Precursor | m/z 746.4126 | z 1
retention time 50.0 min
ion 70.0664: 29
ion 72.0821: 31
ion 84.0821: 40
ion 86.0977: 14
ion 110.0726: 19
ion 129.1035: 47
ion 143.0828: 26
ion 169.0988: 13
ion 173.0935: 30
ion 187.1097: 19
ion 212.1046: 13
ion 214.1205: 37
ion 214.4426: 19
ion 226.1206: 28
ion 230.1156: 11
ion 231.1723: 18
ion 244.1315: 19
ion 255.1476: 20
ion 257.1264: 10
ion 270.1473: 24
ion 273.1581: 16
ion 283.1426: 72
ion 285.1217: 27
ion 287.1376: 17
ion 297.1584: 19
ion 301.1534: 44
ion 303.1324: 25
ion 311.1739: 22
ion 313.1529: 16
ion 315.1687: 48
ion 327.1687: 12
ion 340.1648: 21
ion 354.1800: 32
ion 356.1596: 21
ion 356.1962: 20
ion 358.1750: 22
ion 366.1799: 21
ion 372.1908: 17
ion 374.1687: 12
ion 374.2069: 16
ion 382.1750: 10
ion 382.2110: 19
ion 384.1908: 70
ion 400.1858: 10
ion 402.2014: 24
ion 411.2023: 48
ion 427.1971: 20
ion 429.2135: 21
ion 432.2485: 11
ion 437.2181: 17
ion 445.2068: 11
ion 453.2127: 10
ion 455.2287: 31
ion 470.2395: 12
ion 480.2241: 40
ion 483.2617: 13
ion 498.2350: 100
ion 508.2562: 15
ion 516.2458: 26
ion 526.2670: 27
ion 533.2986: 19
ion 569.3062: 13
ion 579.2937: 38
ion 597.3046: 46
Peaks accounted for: 231.1723 y2 +VL | 432.2485 y5 +GGS | 533.2986 y6 +T | 143.0828 b2 +AA | 214.1205 b3 +A | 315.1687 b4 +T | 372.1908 b5 +G | 429.2135 b6 +G | 516.2458 b7 +S | 297.1584 b4-H2O | 354.1800 b5-H2O | 411.2023 b6-H2O | 498.2350 b7-H2O | 597.3046 b8-H2O | 212.1046 internal ATG-H2O | 226.1206 internal AAT-H2O | 230.1156 internal ATG | 244.1315 internal AAT | 287.1376 internal ATGG | 301.1534 internal AATG | 303.1324 internal TGGS | 72.0821 immonium V | 86.0977 immonium L/I
Candidate sequences: {"AAATGGSVL": "more likely than not", "GGVSAGSLV": "less likely"}
Observed mass: 745.405 Da

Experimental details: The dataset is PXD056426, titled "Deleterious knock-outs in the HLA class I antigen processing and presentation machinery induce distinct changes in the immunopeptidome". The biological material was derived from Homo sapiens. Conditions of this sample: strain: HAP1; material: cultured cells; extract: HLA class I immunopeptides (W6/32 immunoprecipitation). Protease: none. Setup: Q Exactive HF, HCD.